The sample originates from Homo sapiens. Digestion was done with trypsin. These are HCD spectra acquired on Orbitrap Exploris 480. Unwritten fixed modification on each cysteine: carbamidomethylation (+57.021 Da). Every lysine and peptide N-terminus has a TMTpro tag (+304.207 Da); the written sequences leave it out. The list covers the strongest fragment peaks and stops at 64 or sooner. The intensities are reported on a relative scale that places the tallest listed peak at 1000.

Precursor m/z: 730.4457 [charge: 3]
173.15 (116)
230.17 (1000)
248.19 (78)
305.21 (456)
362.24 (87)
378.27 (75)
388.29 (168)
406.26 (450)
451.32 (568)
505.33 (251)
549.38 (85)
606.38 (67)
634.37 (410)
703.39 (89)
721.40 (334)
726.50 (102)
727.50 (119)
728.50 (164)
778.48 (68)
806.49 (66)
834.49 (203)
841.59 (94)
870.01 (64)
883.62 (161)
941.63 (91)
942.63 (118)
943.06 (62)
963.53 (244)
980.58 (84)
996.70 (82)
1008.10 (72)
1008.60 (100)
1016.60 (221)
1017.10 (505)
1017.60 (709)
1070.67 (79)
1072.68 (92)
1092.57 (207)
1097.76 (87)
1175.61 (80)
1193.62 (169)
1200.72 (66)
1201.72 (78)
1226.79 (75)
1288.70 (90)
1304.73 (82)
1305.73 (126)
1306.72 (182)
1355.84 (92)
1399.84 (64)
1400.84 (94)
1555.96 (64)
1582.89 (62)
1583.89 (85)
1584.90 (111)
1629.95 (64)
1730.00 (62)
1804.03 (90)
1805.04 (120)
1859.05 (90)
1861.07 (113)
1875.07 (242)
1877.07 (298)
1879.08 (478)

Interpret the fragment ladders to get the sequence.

The precursor appears at m/z 730.4457 with charge 3+; its neutral mass is 2188.315 Da.

y ions read from the C-terminal end; the starting point is water plus a proton (19.018):
y1 451.32: +432.30 = K(+304.21)
y2 883.62: +432.30 = K(+304.21)
y3 996.70: +113.08 = L/I
y4 1097.76: +101.06 = T
y5 1226.79: +129.03 = E
y6 1355.84: +129.05 = E
y8 1555.96: +200.12 = perhaps L/I + S, or T + V (order unknown)
From the last y ion to the whole peptide (MH+): 633.36 = an unresolved gap

Reading from the N-terminal end, the b series starts at a proton (1.007):
b1 406.26: +405.25 = T with the terminal +304.21
b2 505.33: +99.07 = V
b3 634.37: +129.04 = E
b4 721.40: +87.03 = S
b5 834.49: +113.09 = L/I
b6 963.53: +129.04 = E
b7 1092.57: +129.04 = E
b8 1193.62: +101.05 = T
Mass difference, last b ion to MH+ minus H2O: 977.69 = an unresolved gap

Peptide match TVESLEETLKK; calc. mass 2188.314 Da. The masses do not tell L from I, so that choice is not read from the ladders.

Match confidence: very high, 99%
Assigned peaks:
  305.21 intact tag
  378.27 a1
  406.26 b1
  451.32 y1
  505.33 b2
  549.38 y4^2
  606.38 a3
  634.37 b3
  703.39 b4-H2O
  721.40 b4
  778.48 y8^2
  806.49 a5
  834.49 b5
  870.01 b10^2
  883.62 y2
  963.53 b6
  996.70 y3
  1092.57 b7
  1097.76 y4
  1175.61 b8-H2O
  1193.62 b8
  1226.79 y5
  1288.70 b9-H2O
  1355.84 y6
  1555.96 y8